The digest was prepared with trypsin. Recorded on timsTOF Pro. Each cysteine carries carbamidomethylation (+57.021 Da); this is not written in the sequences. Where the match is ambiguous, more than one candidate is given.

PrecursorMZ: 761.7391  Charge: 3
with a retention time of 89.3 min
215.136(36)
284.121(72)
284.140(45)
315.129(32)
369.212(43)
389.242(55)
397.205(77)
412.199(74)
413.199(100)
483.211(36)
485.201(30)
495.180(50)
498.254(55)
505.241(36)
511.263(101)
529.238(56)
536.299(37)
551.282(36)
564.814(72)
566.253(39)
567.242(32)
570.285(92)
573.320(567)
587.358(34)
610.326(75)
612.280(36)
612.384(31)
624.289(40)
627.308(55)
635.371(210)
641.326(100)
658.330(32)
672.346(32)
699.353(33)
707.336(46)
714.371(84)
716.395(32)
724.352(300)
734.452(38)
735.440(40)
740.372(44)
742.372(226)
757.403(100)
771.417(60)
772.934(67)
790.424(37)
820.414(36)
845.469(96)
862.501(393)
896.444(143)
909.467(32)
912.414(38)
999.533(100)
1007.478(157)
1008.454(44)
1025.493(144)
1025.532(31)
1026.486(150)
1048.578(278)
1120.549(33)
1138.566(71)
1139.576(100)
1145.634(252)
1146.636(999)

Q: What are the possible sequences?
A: IVGGNEATPGEIPWQVVFIEK
Est. probability: 0.99

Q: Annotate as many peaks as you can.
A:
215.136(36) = none
284.121(72) = internal-PGE
284.140(45) = internal-PW
315.129(32) = internal-NEA
369.212(43) = none
389.242(55) = y3
397.205(77) = internal-PGEI
412.199(74) = internal-PWQ
413.199(100) = none
483.211(36) = none
485.201(30) = none
495.180(50) = none
498.254(55) = none
505.241(36) = none
511.263(101) = internal-PWQV
529.238(56) = none
536.299(37) = y4
551.282(36) = none
564.814(72) = y9-17(2+)
566.253(39) = none
567.242(32) = none
570.285(92) = b6
573.320(567) = y9(2+)
587.358(34) = none
610.326(75) = none
612.280(36) = none
612.384(31) = none
624.289(40) = b7-17
627.308(55) = none
635.371(210) = y5
641.326(100) = b7
658.330(32) = none
672.346(32) = none
699.353(33) = none
707.336(46) = none
714.371(84) = y12-17(2+)
716.395(32) = none
724.352(300) = b8-18
734.452(38) = y6
735.440(40) = none
740.372(44) = none
742.372(226) = b8
757.403(100) = internal-PWQVVF
771.417(60) = y13(2+)
772.934(67) = none
790.424(37) = none
820.414(36) = none
845.469(96) = y7-17
862.501(393) = y7
896.444(143) = b10
909.467(32) = none
912.414(38) = none
999.533(100) = none
1007.478(157) = b11-18
1008.454(44) = b11-17
1025.493(144) = b11
1025.532(31) = none
1026.486(150) = none
1048.578(278) = y8
1120.549(33) = b12-18
1138.566(71) = b12
1139.576(100) = b12 iso1
1145.634(252) = y9
1146.636(999) = none

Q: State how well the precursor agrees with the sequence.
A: Against the calculated m/z of 761.7388, the error is +0.3 ppm.